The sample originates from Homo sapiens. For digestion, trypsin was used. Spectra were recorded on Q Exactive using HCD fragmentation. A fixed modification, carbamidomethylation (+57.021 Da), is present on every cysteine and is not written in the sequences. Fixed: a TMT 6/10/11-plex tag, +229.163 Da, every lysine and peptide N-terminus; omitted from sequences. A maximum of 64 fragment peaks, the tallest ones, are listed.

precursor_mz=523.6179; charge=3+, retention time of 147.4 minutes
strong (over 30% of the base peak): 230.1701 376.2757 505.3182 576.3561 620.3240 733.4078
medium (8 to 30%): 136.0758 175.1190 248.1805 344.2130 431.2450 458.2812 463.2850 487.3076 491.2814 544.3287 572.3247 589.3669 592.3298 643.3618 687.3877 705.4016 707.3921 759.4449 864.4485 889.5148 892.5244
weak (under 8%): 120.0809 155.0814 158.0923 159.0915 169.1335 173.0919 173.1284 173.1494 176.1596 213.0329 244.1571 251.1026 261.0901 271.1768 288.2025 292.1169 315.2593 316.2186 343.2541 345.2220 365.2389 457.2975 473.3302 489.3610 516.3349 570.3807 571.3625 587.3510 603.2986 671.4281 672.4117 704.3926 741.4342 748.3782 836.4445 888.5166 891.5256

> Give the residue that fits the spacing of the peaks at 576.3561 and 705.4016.
Taking the difference yields 129.0455, in agreement with glutamate (E), residue mass 129.0426.

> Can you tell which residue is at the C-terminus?
K (lysine).

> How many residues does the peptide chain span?
Its length is 9 residues.

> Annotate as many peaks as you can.
376.28 y(1) +K | 505.32 y(2) +E | 576.36 y(3) +A | 705.40 y(4) +E | 836.44 y(5) +M | 344.21 b(1) +N | 491.28 b(2) +F | 620.32 b(3) +E | 733.41 b(4) +L | 864.45 b(5) +M | 487.31 y(2)-H2O | 244.16 y(2)-H2O 2+ | 687.39 y(4)-H2O | 603.30 b(3)-NH3 | 316.22 a(1) | 463.29 a(2) | 592.33 a(3) | 261.09 ME internal | 120.08 F immonium | 230.17 tag ion

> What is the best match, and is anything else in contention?
NFELMEAEK, confident, 99%
Probable second peptide in the scan: IDLTSLR (2+, m/z 523.82): 175.12 y(1) | 288.20 y(2) | 458.28 b(2) | 571.36 b(3) | 589.37 y(5) | 672.41 b(4) | 704.39 y(6) | 759.44 b(5)